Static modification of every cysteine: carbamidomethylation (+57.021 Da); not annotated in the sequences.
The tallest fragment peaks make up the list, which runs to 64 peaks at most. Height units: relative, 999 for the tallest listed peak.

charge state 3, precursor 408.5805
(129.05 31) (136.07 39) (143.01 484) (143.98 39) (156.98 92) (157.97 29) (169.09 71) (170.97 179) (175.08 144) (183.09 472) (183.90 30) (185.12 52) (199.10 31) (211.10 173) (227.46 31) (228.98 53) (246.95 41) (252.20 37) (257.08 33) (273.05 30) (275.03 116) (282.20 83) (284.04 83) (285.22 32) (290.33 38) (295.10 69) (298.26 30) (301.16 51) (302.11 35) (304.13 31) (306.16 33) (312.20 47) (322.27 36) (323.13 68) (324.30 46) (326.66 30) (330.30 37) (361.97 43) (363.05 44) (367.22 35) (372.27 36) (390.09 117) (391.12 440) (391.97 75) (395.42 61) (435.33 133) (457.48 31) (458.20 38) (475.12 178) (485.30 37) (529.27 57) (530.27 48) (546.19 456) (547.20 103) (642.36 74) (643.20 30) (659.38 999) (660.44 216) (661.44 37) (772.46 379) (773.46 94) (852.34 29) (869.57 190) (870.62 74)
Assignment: GILAPILAYHR 99%
Modified residues: none
Molecular formula: C58H94N16O13
Share of listed intensity explained: 56%
Backbone bonds with an ion: 9 of 10
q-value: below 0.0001
Observed mass: 1222.720 Da
Fragment annotation: y1 +R = 175.08; y2 +H = 312.20; y3 +Y = 475.12; y4 +A = 546.19; y5 +L = 659.38; y5²⁺ = 330.30; y6 +I = 772.46; y7 +P = 869.57; y7²⁺ = 435.33; b2 +GI = 170.97; b3 +L = 284.04; a2 = 143.01; y1-H2O or y2²⁺ = 156.98; Imm-Y = 136.07; y4 iso1 = 547.20; y5 iso1 = 660.44; y6 iso1 = 773.46; y7 iso1 = 870.62

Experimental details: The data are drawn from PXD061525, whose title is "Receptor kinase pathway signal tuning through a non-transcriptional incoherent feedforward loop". The sample is from Arabidopsis thaliana. Conditions of this sample: treatment: CLE45 peptide; material: roots; dose: 20 nM; time: 3 h treatment; extract: anti-GFP immunoprecipitate, gel lane 15-250 kDa. The proteins were cleaved with trypsin. Note that the instrument was Orbitrap Fusion. Low-resolution MS/MS; allow 0.5 m/z on fragment masses.